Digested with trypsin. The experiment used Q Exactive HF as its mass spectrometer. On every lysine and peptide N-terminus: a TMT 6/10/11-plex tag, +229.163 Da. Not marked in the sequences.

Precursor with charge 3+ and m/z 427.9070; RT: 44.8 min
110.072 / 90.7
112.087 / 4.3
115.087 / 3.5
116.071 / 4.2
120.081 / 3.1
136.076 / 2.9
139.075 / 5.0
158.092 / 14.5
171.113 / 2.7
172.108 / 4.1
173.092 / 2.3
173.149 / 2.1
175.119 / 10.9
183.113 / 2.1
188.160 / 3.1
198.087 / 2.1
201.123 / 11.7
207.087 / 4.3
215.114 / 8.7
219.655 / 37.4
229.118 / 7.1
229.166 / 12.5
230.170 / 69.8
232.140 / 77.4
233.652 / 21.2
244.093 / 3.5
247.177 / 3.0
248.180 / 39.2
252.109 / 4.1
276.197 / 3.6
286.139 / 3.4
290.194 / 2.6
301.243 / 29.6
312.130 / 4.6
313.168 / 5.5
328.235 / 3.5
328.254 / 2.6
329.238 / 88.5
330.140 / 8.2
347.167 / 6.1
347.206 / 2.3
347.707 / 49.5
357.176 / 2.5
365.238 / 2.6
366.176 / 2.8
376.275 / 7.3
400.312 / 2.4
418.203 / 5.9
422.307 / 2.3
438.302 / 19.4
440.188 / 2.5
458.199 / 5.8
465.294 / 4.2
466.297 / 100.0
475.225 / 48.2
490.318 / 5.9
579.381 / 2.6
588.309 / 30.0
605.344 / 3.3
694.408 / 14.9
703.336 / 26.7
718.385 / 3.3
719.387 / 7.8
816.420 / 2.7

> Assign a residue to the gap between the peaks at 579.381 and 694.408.
Gap: 115.027 | Match: aspartate (D) | Residue mass: 115.027

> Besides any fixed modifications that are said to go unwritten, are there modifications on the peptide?
Modifications to report: none.

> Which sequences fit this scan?
VHIDIGADGR (confident, 99%)

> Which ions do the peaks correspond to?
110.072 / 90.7 [Imm-H]
112.087 / 4.3 [Imm-R-NH3]
115.087 / 3.5 [?]
116.071 / 4.2 [?]
120.081 / 3.1 [?]
136.076 / 2.9 [?]
139.075 / 5.0 [?]
158.092 / 14.5 [y1-NH3]
171.113 / 2.7 [internal IG]
172.108 / 4.1 [?]
173.092 / 2.3 [?]
173.149 / 2.1 [?]
175.119 / 10.9 [y1]
183.113 / 2.1 [?]
188.160 / 3.1 [?]
198.087 / 2.1 [?]
201.123 / 11.7 [internal ID-CO]
207.087 / 4.3 [?]
215.114 / 8.7 [y2-NH3]
219.655 / 37.4 [?]
229.118 / 7.1 [internal ID]
229.166 / 12.5 [?]
230.170 / 69.8 [intact tag]
232.140 / 77.4 [y2]
233.652 / 21.2 [b2^2]
244.093 / 3.5 [internal GAD]
247.177 / 3.0 [?]
248.180 / 39.2 [?]
252.109 / 4.1 [?]
276.197 / 3.6 [?]
286.139 / 3.4 [internal DIG]
290.194 / 2.6 [b3^2]
301.243 / 29.6 [a1]
312.130 / 4.6 [?]
313.168 / 5.5 [?]
328.235 / 3.5 [?]
328.254 / 2.6 [?]
329.238 / 88.5 [b1]
330.140 / 8.2 [y3-NH3]
347.167 / 6.1 [y3]
347.206 / 2.3 [?]
347.707 / 49.5 [b4^2]
357.176 / 2.5 [internal DIGA]
365.238 / 2.6 [?]
366.176 / 2.8 [internal HID]
376.275 / 7.3 [?]
400.312 / 2.4 [?]
418.203 / 5.9 [y4]
422.307 / 2.3 [?]
438.302 / 19.4 [a2]
440.188 / 2.5 [?]
458.199 / 5.8 [y5-NH3]
465.294 / 4.2 [?]
466.297 / 100.0 [b2]
475.225 / 48.2 [y5]
490.318 / 5.9 [?]
579.381 / 2.6 [b3]
588.309 / 30.0 [y6]
605.344 / 3.3 [?]
694.408 / 14.9 [b4]
703.336 / 26.7 [y7]
718.385 / 3.3 [?]
719.387 / 7.8 [?]
816.420 / 2.7 [y8]

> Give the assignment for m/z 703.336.
The peak at m/z 703.336 is the ion y7, which here means the last 7 residues (DIGADGR), charge 1+.